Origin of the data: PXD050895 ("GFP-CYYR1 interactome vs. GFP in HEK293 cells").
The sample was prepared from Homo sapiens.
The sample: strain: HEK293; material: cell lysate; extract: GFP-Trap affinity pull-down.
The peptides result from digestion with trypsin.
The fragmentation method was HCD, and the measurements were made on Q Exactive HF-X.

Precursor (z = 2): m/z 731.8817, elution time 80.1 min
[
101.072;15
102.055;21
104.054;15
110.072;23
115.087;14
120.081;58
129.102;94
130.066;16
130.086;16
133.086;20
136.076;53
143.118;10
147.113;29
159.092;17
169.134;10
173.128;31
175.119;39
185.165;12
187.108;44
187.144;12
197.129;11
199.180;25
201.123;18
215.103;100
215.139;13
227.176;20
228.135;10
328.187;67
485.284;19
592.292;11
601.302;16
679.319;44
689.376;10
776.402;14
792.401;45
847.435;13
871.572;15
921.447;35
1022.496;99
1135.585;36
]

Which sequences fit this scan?
DVLLTELSNCTVR
Match probability: 0.99

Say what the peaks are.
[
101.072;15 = ?
102.055;21 = immonium E
104.054;15 = ?
110.072;23 = ?
115.087;14 = ?
120.081;58 = ?
129.102;94 = ?
130.066;16 = ?
130.086;16 = ?
133.086;20 = ?
136.076;53 = ?
143.118;10 = ?
147.113;29 = ?
159.092;17 = ?
169.134;10 = ?
173.128;31 = int LS-28
175.119;39 = y1
185.165;12 = ?
187.108;44 = a2
187.144;12 = int LT-28
197.129;11 = int LT-18
199.180;25 = int LL-28
201.123;18 = int LS
215.103;100 = b2
215.139;13 = int LT
227.176;20 = int LL
228.135;10 = ?
328.187;67 = b3
485.284;19 = ?
592.292;11 = y5
601.302;16 = ?
679.319;44 = y6
689.376;10 = ?
776.402;14 = ?
792.401;45 = y7
847.435;13 = ?
871.572;15 = ?
921.447;35 = y8
1022.496;99 = y9
1135.585;36 = y10
]

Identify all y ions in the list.
y1, y5, y6, y7, y8, y9 and y10.

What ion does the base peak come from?
m/z 215.103 is labelled b2, which refers to the first 2 residues (DV), charge 1+.

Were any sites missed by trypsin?
There are none.

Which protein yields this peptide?
Tubulin-specific chaperone C (TBCC, Q15814), residues 205 to 217.